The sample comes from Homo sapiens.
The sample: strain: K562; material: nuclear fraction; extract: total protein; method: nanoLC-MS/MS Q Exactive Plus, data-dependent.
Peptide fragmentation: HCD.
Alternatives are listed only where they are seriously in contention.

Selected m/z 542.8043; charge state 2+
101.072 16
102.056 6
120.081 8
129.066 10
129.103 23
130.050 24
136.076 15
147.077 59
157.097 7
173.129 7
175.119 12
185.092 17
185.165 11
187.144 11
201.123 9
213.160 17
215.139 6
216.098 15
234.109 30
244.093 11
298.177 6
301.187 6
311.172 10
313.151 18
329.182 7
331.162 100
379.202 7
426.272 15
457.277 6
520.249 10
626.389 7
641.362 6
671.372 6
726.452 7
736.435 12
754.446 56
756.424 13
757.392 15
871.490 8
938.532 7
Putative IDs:
  GASLKSPLPSQ - 0.99
Modifications: none
Molecular formula: C47H81N13O16
Mass error: +1.5 ppm
Matched intensity: 73%
Protein match: Large ribosomal subunit protein mL52 (MRPL52, Q86TS9)
Annotation: 101.072 (a_2) | 129.066 (b_2) | 130.050 (y_1-NH3) | 147.077 (y_1) | 157.097 (internal SP-CO) | 173.129 (internal SL-CO) | 185.092 (internal SP) | 201.123 (internal SL) | 216.098 (b_3) | 234.109 (y_2) | 298.177 (internal SPL) | 301.187 (a_4) | 311.172 (b_4-H2O) | 313.151 (y_3-H2O) | 329.182 (b_4) | 331.162 (y_3) | 426.272 (internal LKSP) | 457.277 (b_5) | 641.362 (b_7) | 726.452 (a_8) | 736.435 (b_8-H2O) | 754.446 (b_8) | 756.424 (y_7) | 938.532 (b_10)